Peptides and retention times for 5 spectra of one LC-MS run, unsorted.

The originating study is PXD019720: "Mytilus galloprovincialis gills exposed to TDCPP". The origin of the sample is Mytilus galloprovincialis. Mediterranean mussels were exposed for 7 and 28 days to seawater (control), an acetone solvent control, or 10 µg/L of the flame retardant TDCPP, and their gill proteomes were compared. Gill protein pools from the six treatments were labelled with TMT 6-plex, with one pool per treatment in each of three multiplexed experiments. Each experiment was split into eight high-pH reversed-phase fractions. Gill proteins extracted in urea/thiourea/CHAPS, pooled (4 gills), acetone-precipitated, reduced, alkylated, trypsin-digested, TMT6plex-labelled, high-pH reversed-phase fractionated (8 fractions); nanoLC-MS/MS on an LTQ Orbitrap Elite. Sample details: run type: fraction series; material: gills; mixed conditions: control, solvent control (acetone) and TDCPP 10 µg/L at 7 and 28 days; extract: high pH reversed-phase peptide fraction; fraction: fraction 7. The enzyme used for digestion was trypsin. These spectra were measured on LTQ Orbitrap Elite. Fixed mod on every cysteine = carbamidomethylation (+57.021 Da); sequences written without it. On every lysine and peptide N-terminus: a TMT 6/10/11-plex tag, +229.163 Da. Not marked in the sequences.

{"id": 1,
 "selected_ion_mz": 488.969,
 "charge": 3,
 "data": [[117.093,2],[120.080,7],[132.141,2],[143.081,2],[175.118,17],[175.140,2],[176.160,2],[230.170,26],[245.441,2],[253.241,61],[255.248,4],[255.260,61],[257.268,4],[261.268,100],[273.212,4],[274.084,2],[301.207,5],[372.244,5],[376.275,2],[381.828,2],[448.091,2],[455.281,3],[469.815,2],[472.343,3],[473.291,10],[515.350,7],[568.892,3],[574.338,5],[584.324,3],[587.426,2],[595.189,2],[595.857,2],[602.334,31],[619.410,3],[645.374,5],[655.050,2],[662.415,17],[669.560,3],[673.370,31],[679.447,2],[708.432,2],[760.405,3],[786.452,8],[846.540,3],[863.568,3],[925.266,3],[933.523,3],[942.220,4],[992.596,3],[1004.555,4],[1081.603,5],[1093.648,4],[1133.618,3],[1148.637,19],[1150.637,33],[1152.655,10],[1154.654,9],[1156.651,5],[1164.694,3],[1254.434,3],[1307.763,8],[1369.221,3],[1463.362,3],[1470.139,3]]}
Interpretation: AATEAIFKR
ID confidence: very strong, 99%
Explained peaks: imm(F) at 120.080, y1 at 175.118, tag ion at 230.170, a1 at 273.212, b1 at 301.207, b2 at 372.244, b3-18 at 455.281, b3 at 473.291, y2-17 at 515.350, y8-17(2+) at 574.338, b4-18 at 584.324, b4 at 602.334, a5 at 645.374, y3-17 at 662.415, b5 at 673.370, y3 at 679.447, b6 at 786.452, y5-17 at 846.540, y5 at 863.568, b7 at 933.523, y7 at 1093.648, y8 at 1164.694
Eluted at 84.4 min

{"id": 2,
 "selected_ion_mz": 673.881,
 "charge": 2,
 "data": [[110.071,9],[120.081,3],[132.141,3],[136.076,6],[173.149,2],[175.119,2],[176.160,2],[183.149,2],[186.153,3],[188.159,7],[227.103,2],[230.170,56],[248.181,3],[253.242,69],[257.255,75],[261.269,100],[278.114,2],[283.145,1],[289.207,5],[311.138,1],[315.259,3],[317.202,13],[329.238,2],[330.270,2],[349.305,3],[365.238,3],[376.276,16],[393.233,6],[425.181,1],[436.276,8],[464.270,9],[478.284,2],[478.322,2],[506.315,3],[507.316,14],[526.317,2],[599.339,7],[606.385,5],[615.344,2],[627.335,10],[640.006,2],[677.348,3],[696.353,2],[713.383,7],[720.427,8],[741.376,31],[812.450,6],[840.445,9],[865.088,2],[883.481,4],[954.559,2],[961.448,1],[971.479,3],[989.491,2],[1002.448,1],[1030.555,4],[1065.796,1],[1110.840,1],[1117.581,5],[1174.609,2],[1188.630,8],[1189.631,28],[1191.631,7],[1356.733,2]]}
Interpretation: SFYNVMK
ID confidence: very strong, 99%
Explained peaks: imm(F) at 120.081, imm(Y) at 136.076, tag ion at 230.170, a1 at 289.207, b1 at 317.202, y1 at 376.276, int. FYN at 425.181, a2 at 436.276, b2 at 464.270, y2 at 507.316, a3 at 599.339, y3 at 606.385, b3 at 627.335, a4 at 713.383, y4 at 720.427, b4 at 741.376, a5 at 812.450, b5 at 840.445, b6 at 971.479, y6 at 1030.555
Eluted at 119.7 min

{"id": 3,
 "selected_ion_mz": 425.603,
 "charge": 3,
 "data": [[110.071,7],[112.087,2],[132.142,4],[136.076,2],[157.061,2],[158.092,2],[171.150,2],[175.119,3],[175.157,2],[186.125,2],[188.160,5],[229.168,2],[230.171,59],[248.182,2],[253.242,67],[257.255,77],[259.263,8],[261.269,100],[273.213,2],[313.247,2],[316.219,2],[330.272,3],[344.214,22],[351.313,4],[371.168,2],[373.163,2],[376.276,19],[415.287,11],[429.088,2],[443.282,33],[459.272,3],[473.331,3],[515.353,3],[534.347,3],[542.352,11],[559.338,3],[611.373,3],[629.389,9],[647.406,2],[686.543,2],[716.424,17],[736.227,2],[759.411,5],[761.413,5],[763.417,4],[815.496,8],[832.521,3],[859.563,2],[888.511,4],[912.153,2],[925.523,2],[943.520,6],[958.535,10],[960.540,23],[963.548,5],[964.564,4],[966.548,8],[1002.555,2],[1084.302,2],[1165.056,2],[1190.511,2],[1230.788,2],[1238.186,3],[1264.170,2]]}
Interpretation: NVVSNRK
ID confidence: strong, 95%
Explained peaks: imm(R-17) at 112.087, tag ion at 230.171, a1 at 316.219, b1 at 344.214, y1 at 376.276, a2 at 415.287, b2 at 443.282, y2-17 at 515.353, b3 at 542.352, b4-18 at 611.373, b4 at 629.389, y4-17 at 716.424, y5-17 at 815.496, y5 at 832.521
Eluted at 31.7 min

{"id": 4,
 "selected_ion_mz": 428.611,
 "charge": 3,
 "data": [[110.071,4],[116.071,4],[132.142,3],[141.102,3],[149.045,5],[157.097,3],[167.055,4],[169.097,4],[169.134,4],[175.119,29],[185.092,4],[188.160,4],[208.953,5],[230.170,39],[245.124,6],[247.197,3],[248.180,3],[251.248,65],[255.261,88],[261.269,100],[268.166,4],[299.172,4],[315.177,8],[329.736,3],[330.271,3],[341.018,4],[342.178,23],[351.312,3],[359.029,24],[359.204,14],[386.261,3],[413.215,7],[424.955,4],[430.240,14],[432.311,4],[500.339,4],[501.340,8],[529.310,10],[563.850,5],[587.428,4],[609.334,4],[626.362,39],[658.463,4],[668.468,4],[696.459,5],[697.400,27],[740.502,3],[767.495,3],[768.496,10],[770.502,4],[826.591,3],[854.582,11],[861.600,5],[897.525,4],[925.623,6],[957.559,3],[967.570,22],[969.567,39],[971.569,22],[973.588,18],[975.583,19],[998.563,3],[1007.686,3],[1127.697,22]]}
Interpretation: KAPVAPSR
ID confidence: very strong, 99%
Explained peaks: y1 at 175.119, tag ion at 230.170, y2-17 at 245.124, int. APV at 268.166, b2(2+) at 329.736, y3-17 at 342.178, y3 at 359.204, y4-17 at 413.215, y4 at 430.240, y5 at 529.310, b1 at 587.428, y6-17 at 609.334, y6 at 626.362, b2 at 658.463, y7 at 697.400, a4 at 826.591, b4 at 854.582, b5 at 925.623
Eluted at 37.9 min

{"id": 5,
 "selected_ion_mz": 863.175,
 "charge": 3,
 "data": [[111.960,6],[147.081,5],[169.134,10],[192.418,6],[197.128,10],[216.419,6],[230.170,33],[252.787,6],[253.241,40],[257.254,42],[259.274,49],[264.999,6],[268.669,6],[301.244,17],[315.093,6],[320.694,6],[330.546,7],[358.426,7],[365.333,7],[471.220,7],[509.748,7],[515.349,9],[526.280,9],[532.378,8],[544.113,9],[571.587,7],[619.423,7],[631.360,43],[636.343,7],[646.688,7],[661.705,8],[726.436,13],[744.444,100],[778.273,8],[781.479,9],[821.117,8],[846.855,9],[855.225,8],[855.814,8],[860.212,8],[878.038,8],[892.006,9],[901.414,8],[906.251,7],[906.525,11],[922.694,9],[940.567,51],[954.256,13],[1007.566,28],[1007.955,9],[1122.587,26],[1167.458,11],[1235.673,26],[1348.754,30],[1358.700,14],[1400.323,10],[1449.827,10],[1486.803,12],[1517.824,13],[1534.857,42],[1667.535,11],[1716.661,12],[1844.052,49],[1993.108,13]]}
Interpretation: VQSSLPVISVILDTSTADRK
ID confidence: very strong, 99%
Explained peaks: int. PV-28 at 169.134, int. PV at 197.128, tag ion at 230.170, a1 at 301.244, y2-17 at 515.349, y2 at 532.378, b4 at 631.360, b5-18 at 726.436, b5 at 744.444, y6 at 906.525, b7 at 940.567, y7 at 1007.566, y8 at 1122.587, y9 at 1235.673, y10 at 1348.754, y12-17 at 1517.824, y12 at 1534.857, y15 at 1844.052
Eluted at 187.2 min